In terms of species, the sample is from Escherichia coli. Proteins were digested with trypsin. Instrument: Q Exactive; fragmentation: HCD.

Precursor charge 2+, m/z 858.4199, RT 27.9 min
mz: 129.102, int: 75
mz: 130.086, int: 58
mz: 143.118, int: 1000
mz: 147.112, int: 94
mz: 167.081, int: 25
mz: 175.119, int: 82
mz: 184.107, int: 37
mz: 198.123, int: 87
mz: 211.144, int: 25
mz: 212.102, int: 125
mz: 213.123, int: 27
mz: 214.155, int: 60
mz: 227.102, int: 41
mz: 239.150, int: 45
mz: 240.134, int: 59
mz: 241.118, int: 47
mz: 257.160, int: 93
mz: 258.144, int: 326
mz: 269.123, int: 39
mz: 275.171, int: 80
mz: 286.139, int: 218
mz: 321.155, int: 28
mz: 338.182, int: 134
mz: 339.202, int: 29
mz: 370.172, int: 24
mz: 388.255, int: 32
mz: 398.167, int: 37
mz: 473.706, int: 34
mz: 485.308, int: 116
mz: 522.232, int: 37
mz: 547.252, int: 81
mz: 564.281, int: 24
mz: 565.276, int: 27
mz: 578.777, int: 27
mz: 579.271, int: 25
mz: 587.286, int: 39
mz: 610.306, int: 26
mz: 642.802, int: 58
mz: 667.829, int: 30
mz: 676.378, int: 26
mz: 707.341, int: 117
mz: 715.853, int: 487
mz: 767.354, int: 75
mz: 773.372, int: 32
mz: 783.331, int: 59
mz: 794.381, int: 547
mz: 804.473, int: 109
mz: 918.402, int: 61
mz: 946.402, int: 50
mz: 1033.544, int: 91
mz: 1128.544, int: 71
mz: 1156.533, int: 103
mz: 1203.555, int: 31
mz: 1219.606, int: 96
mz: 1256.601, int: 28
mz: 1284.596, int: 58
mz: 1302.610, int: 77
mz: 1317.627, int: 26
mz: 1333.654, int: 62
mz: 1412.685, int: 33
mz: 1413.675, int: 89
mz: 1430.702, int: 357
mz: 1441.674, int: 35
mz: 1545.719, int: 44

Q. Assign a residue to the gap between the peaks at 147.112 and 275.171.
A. The step is 128.059; glutamine (Q) has residue mass 128.059 and matches it.

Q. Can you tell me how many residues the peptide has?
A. A total of 14 residues.

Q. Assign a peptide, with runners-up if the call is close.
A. (+57.02)-IDPNGENDRYPLQK, probability 0.90

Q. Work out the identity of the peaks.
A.
m/z 147.112: y1
m/z 275.171: y2
m/z 388.255: y3
m/z 485.308: y4
m/z 804.473: y6
m/z 1033.544: y8
m/z 1219.606: y10
m/z 610.306: y10++
m/z 1333.654: y11
m/z 1430.702: y12
m/z 715.853: y12++
m/z 1545.719: y13
m/z 773.372: y13++
m/z 286.139: b2
m/z 1441.674: b12
m/z 129.102: y1-H2O
m/z 130.086: y1-NH3
m/z 257.160: y2-H2O
m/z 1412.685: y12-H2O
m/z 1413.675: y12-NH3
m/z 707.341: y12-NH3++
m/z 143.118: a1
m/z 258.144: a2
m/z 184.107: internal PN-CO
m/z 211.144: internal PL
m/z 212.102: internal PN
m/z 269.123: internal PNG
m/z 339.202: internal PLQ
m/z 398.167: internal PNGE

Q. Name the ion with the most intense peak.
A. The peak at m/z 143.118 is the ion a1, which here means the first residue (I), charge 1+, minus CO.

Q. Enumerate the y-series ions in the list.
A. y1, y2, y3, y4, y6, y8, y10, y11, y12 and y13.